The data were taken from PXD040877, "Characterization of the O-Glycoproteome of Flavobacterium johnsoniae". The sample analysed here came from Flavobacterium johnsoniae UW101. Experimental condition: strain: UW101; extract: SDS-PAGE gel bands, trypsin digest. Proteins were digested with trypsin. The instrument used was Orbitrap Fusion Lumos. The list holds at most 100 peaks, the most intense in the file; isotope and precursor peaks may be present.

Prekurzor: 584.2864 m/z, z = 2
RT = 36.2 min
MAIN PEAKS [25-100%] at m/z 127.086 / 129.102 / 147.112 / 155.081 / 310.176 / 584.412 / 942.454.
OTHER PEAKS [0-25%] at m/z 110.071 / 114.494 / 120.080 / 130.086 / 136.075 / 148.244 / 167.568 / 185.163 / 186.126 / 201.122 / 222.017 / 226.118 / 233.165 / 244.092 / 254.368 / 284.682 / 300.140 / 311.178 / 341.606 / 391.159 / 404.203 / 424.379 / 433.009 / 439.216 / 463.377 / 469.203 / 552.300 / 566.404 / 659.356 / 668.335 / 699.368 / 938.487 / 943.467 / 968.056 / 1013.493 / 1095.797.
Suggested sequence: [Delta:H(2)C(2)]-AGANEFLEYK [90%]
Modifications: an acetaldehyde adduct on the N-terminus
Precursor error: -2.2 ppm
Intensity explained: 60%
Cleavages seen: 7 of 9
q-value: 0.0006
Source protein: Membrane protein insertase YidC (yidC, A5FHA5)
Residues: 183-192
Ion assignments: 120.080 is immonium F, 127.086 is a2, 129.102 is y1-H2O, 130.086 is y1-NH3, 136.075 is immonium Y, 147.112 is y1, 155.081 is b2, 226.118 is b3, 244.092 is int(NE), 310.176 is y2, 311.178 is y2 isotope, 391.159 is int(NEF), 439.216 is y3, 469.203 is b5, 552.300 is y4, 699.368 is y5, 942.454 is y7, 1013.493 is y8